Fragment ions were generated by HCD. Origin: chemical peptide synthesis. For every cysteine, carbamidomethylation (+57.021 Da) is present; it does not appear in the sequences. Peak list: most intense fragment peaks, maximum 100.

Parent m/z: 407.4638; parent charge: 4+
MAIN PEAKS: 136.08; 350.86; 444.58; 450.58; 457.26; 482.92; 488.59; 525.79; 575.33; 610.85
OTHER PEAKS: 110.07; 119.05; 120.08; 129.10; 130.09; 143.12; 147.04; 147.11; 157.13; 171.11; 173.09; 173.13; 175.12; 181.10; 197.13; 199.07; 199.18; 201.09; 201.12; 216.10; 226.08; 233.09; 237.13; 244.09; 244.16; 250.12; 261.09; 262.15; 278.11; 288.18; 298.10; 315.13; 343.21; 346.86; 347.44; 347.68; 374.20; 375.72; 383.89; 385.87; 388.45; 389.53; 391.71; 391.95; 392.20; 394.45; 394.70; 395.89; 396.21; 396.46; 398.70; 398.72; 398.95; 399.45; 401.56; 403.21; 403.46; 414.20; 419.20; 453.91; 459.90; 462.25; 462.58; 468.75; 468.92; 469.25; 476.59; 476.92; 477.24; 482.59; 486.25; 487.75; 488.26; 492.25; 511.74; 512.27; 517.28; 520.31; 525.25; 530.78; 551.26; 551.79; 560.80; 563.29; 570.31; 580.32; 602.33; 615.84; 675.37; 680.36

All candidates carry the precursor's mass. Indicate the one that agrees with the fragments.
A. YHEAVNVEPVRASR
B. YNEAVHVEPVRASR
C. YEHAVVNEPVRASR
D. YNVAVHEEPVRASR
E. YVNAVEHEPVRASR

Candidate B, YNEAVHVEPVRASR. In terms of matched b and y ions, the counts are 5 for A, 13 for B, 4 for C, 7 for D and 4 for E.

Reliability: 99%
Interpreted peaks: 110.07 -> Imm-H; 136.08 -> Imm-Y; 143.12 -> int(AV-CO); 171.11 -> int(AV); 173.09 -> int(EA-CO); 175.12 -> y1+; 197.13 -> int(PV); 201.09 -> int(EA); 216.10 -> int(NE-CO); 226.08 -> int(NE-H2O); 237.13 -> int(VH); 244.09 -> int(NE); 250.12 -> a2+; 261.09 -> b2-NH3+; 262.15 -> y2+; 278.11 -> b2+; 315.13 -> int(NEA); 343.21 -> y6++; 350.86 -> y9+++; 383.89 -> y10+++; 398.72 -> y7-H2O++; 403.21 -> prec-NH3++++; 403.46 -> prec-NH3++++ M+1; 414.20 -> int(NEAV); 450.58 -> y12+++; 457.26 -> y8++; 488.59 -> y13+++; 517.28 -> y9-NH3++; 525.79 -> y9++; 575.33 -> y10++; 602.33 -> y11-NH3++; 610.85 -> y11++; 675.37 -> y12++